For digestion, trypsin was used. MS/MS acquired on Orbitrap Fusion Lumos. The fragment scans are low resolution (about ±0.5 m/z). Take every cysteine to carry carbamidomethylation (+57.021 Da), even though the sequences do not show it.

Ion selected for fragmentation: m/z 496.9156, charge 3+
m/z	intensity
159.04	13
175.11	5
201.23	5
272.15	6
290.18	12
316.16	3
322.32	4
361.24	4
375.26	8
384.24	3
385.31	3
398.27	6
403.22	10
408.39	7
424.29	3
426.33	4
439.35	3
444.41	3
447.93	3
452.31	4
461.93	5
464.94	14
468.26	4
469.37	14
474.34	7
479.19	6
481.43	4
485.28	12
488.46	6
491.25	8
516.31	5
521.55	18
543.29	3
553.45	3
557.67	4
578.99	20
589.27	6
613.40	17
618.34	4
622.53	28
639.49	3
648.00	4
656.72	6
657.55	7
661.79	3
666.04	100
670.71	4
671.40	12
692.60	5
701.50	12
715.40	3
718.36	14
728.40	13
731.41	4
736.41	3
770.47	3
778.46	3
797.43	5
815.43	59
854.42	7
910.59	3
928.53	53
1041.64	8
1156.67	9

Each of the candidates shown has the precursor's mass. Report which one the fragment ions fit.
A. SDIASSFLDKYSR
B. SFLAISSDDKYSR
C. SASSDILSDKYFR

C
b and y ions matched to peaks: 8 for A, 5 for B and 19 for C.

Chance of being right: 99%
Labelled peaks: 175.11 y(1); 322.32 y(2); 485.28 y(3); 613.40 y(4); 728.40 y(5); 815.43 y(6); 408.39 y(6) 2+; 928.53 y(7); 464.94 y(7) 2+; 1041.64 y(8); 521.55 y(8) 2+; 1156.67 y(9); 578.99 y(9) 2+; 622.53 y(10) 2+; 666.04 y(11) 2+; 701.50 y(12) 2+; 159.04 b(2); 797.43 y(6)-H2O; 543.29 b(6)-H2O; 491.25 p-H2O 3+